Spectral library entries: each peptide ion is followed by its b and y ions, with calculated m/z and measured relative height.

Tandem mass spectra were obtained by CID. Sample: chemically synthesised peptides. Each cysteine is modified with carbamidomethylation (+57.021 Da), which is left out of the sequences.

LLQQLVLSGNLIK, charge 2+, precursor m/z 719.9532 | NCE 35
(227.175, 0.07) "b2"
(260.197, 0.06) "y2"
(316.192, 0.01) "y6^2+"
(355.234, 0.07) "b3"
(373.281, 0.09) "y3"
(422.269, 0.01) "y8^2+"
(478.811, 0.02) "y9^2+"
(483.293, 0.10) "b4"
(487.324, 0.18) "y4"
(542.840, 0.02) "y10^2+"
(544.345, 0.65) "y5"
(596.377, 0.36) "b5"
(606.869, 0.56) "y11^2+"
(631.377, 0.86) "y6"
(663.411, 0.19) "y12^2+"
(695.445, 0.57) "b6"
(744.461, 0.71) "y7"
(808.529, 0.44) "b7"
(843.530, 1.00) "y8"
(895.561, 0.37) "b8"
(952.583, 0.10) "b9"
(956.614, 0.31) "y9"
(1066.625, 0.09) "b10"
(1084.672, 0.21) "y10"
(1179.710, 0.18) "b11"
(1212.731, 0.09) "y11"
(1292.794, 0.36) "b12"

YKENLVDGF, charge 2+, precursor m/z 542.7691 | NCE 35
(166.086, 0.31) "y1"
(223.108, 0.55) "y2"
(292.166, 0.07) "b2"
(338.135, 0.41) "y3"
(431.719, 0.17) "b7^2+"
(437.203, 0.10) "y4"
(460.230, 0.48) "b8^2+"
(535.251, 0.14) "b4"
(747.404, 0.83) "b6"
(862.430, 1.00) "b7"
(919.452, 0.45) "b8"

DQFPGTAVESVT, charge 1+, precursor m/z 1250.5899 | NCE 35
(646.283, 0.01) "b6"
(706.362, 0.01) "y7"
(717.320, 0.04) "b7"
(816.389, 0.12) "b8"
(860.436, 0.56) "y9"
(945.431, 0.14) "b9"
(1007.504, 0.20) "y10"
(1032.463, 0.13) "b10"
(1131.532, 1.00) "b11"
(1135.563, 0.11) "y11"

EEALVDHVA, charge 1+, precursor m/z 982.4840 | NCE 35
(326.182, 0.04) "y3"
(441.209, 0.08) "y4"
(540.278, 0.04) "y5"
(653.362, 0.05) "y6"
(657.309, 0.01) "b6"
(724.399, 0.08) "y7"
(794.368, 0.39) "b7"
(853.441, 0.02) "y8"
(893.436, 1.00) "b8"

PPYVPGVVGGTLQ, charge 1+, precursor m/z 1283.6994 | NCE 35
(457.245, 0.09) "b4"
(475.251, 0.02) "y5"
(574.320, 0.03) "y6"
(611.319, 0.04) "b6"
(710.387, 0.14) "b7"
(730.409, 0.01) "y8"
(809.456, 0.35) "b8"
(827.462, 1.00) "y9"
(866.477, 0.06) "b9"
(923.499, 0.03) "b10"
(926.531, 0.12) "y10"
(1024.546, 0.08) "b11"
(1089.594, 0.03) "y11"
(1137.630, 0.24) "b12"
(1186.647, 0.06) "y12"

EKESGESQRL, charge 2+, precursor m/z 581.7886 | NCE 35
(258.145, 0.07) "b2"
(288.203, 0.07) "y2"
(387.187, 0.20) "b3"
(416.262, 0.13) "y3"
(474.219, 0.53) "b4"
(503.294, 0.67) "y4"
(516.241, 1.00) "b9^2+"
(517.267, 0.40) "y9^2+"
(531.241, 0.07) "b5"
(632.336, 0.20) "y5"
(660.284, 0.07) "b6"
(689.358, 0.47) "y6"
(776.390, 1.00) "y7"
(905.432, 0.80) "y8"

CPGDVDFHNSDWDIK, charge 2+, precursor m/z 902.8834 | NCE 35
(258.091, 0.01) "b2"
(260.197, 0.10) "y2"
(315.112, 0.06) "b3"
(375.224, 0.07) "y3"
(430.139, 0.12) "b4"
(439.206, 0.02) "y7^2+"
(507.736, 0.02) "y8^2+"
(521.706, 0.01) "b9^2+"
(529.208, 0.10) "b5"
(561.303, 0.31) "y4"
(565.222, 0.17) "b10^2+"
(581.270, 0.06) "y9^2+"
(622.735, 0.06) "b11^2+"
(638.783, 0.05) "y10^2+"
(644.234, 0.19) "b6"
(676.330, 0.07) "y5"
(688.318, 0.18) "y11^2+"
(715.775, 0.08) "b12^2+"
(745.831, 0.07) "y12^2+"
(763.362, 0.23) "y6"
(773.289, 0.46) "b13^2+"
(774.342, 1.00) "y13^2+"
(791.303, 0.06) "b7"
(822.868, 0.17) "y14^2+"
(829.831, 0.26) "b14^2+"
(877.405, 0.29) "y7"
(928.362, 0.12) "b8"
(1014.464, 0.27) "y8"
(1042.405, 0.08) "b9"
(1129.437, 0.06) "b10"
(1161.532, 0.39) "y9"
(1244.464, 0.25) "b11"
(1276.559, 0.29) "y10"
(1375.628, 0.15) "y11"
(1430.543, 0.06) "b12"
(1490.655, 0.02) "y12"
(1545.570, 0.35) "b13"
(1547.676, 0.07) "y13"
(1658.654, 0.06) "b14"

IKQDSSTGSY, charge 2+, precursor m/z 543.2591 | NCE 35
(182.081, 0.53) "y1"
(242.186, 0.34) "b2"
(269.113, 0.34) "y2"
(326.135, 0.20) "y3"
(370.245, 0.20) "b3"
(409.206, 0.15) "b8^2+"
(427.182, 0.29) "y4"
(452.722, 0.29) "b9^2+"
(485.272, 0.60) "b4"
(486.717, 0.13) "y9^2+"
(514.214, 0.42) "y5"
(572.304, 0.48) "b5"
(601.246, 0.34) "y6"
(659.336, 0.36) "b6"
(716.273, 0.17) "y7"
(760.384, 0.48) "b7"
(817.405, 0.39) "b8"
(844.332, 0.77) "y8"
(904.437, 1.00) "b9"
(972.427, 0.20) "y9"

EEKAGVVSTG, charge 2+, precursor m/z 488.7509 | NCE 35
(177.087, 0.10) "y2"
(259.092, 0.01) "b2"
(264.119, 0.33) "y3"
(357.195, 0.01) "b7^2+"
(363.187, 0.33) "y4"
(387.187, 0.01) "b3"
(400.711, 0.05) "b8^2+"
(424.230, 0.05) "y9^2+"
(451.235, 0.12) "b9^2+"
(458.225, 0.02) "b4"
(462.256, 1.00) "y5"
(519.277, 0.01) "y6"
(590.314, 0.05) "y7"
(614.314, 0.06) "b6"
(713.383, 0.08) "b7"
(718.409, 0.04) "y8"
(800.415, 0.03) "b8"

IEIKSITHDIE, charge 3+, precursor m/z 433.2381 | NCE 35
(148.060, 0.20) "y1"
(242.660, 0.03) "b4^2+"
(243.134, 0.25) "b2"
(261.145, 0.10) "y2"
(286.176, 0.05) "b5^2+"
(342.718, 0.03) "b6^2+"
(356.218, 0.07) "b3"
(364.185, 0.01) "y6^2+"
(376.171, 0.04) "y3"
(393.242, 0.02) "b7^2+"
(407.701, 0.04) "y7^2+"
(461.771, 0.05) "b8^2+"
(471.748, 0.05) "y8^2+"
(484.313, 0.04) "b4"
(513.230, 0.03) "y4"
(519.285, 0.64) "b9^2+"
(528.290, 1.00) "y9^2+"
(571.345, 0.09) "b5"
(575.827, 0.55) "b10^2+"
(592.812, 0.48) "y10^2+"
(614.278, 0.09) "y5"
(684.429, 0.04) "b6"
(727.362, 0.01) "y6"
(814.394, 0.04) "y7"
(1037.563, 0.02) "b9"

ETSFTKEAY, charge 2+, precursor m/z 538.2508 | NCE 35
(182.081, 0.98) "y1"
(231.098, 0.13) "b2"
(253.118, 0.27) "y2"
(318.130, 0.06) "b3"
(379.690, 0.06) "y6^2+"
(382.161, 0.06) "y3"
(423.206, 0.17) "y7^2+"
(447.714, 0.37) "b8^2+"
(465.198, 0.04) "b4"
(473.729, 0.02) "y8^2+"
(510.256, 0.65) "y4"
(566.246, 0.04) "b5"
(611.304, 1.00) "y5"
(694.341, 0.02) "b6"
(758.372, 0.19) "y6"
(823.383, 0.10) "b7"
(845.404, 0.42) "y7"
(894.420, 0.58) "b8"

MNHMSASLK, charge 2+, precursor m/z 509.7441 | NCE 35
(147.113, 0.02) "y1"
(246.091, 0.10) "b2"
(260.197, 0.02) "y2"
(301.115, 0.03) "b5^2+"
(347.229, 0.03) "y3"
(380.149, 0.36) "b7^2+"
(383.150, 0.22) "b3"
(387.202, 1.00) "y7^2+"
(418.266, 0.09) "y4"
(444.224, 0.31) "y8^2+"
(505.298, 0.10) "y5"
(601.222, 0.03) "b5"
(636.339, 0.43) "y6"
(672.259, 0.03) "b6"
(759.291, 0.17) "b7"
(773.397, 0.54) "y7"
(872.375, 0.11) "b8"
(887.440, 0.08) "y8"